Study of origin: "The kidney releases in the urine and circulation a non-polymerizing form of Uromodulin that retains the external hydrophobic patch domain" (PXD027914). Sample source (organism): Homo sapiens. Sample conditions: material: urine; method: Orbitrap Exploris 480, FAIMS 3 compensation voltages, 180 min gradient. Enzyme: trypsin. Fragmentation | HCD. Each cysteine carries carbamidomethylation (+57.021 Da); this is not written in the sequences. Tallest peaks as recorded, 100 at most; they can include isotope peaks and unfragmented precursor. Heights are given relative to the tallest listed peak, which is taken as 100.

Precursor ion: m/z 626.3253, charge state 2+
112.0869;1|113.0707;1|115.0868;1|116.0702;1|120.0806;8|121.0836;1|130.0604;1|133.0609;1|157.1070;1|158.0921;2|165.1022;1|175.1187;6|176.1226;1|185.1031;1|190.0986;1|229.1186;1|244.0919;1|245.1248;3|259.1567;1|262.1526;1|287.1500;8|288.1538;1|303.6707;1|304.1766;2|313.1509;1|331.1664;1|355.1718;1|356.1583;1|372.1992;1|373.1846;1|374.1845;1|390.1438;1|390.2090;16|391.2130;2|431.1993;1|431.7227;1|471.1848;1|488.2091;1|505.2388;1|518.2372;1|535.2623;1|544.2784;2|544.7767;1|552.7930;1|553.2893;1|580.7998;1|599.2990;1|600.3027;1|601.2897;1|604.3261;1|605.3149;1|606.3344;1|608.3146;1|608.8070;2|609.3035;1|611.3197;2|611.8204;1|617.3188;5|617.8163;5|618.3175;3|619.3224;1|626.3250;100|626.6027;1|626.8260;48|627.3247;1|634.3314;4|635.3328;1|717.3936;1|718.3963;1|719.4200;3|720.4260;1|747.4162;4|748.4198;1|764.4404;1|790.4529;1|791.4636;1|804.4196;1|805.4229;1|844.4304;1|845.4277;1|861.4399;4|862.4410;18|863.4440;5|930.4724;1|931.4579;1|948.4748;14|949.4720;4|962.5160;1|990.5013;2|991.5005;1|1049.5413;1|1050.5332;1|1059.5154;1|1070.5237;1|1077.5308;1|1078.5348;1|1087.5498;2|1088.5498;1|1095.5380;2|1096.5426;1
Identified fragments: 112.09 is immonium R-NH3, 120.08 is immonium F, 121.08 is immonium F isotope, 157.11 is y1-H2O, 158.09 is y1-NH3, 175.12 is y1, 176.12 is y1 isotope, 229.12 is int. ID, 244.09 is int. DQ, 245.12 is y2-NH3, 262.15 is y2, 287.15 is b2-NH3, 288.15 is b2-NH3 isotope, 304.18 is b2, 372.20 is y3-H2O, 373.18 is y3-NH3, 374.18 is y3-NH3 isotope, 390.21 is y3, 391.21 is y3 isotope, 431.20 is b4-NH3, 431.72 is b8++, 488.21 is y4-NH3, 505.24 is y4, 518.24 is b5-NH3, 535.26 is b5, 544.28 is y10-NH3++, 544.78 is y10-NH3++ isotope, 552.79 is y10++, 553.29 is y10++ isotope, 601.29 is y5-NH3, 606.33 is a6, 617.32 is parent-H2O++, 617.82 is parent-H2O++ isotope, 618.32 is parent-H2O++ 2nd isotope, 626.33 is parent++, 626.83 is parent++ isotope, 627.32 is parent++ 2nd isotope, 634.33 is b6, 635.33 is b6 isotope, 717.39 is y6, 718.40 is y6 isotope, 719.42 is a7, 720.43 is a7 isotope, 747.42 is b7, 748.42 is b7 isotope, 804.42 is y7, 805.42 is y7 isotope, 844.43 is b8-H2O, 845.43 is b8-H2O isotope, 861.44 is y8, 862.44 is b8, 863.44 is b8 isotope, 930.47 is y9-H2O, 948.47 is y9, 949.47 is y9 isotope, 990.50 is b9, 991.50 is b9 isotope, 1049.54 is a10, 1059.52 is b10-H2O, 1077.53 is b10, 1078.53 is b10 isotope, 1087.55 is y10-NH3, 1088.55 is y10-NH3 isotope
Proposed peptides:
1. FRSGSVIDQSR [0.99]
Molecular formula: C52H86N18O18
Monoisotopic mass: 1250.6367 Da
Mass error: -0.6 ppm
Precursor neutral mass: 1250.636 Da
Stretches of unproven order: none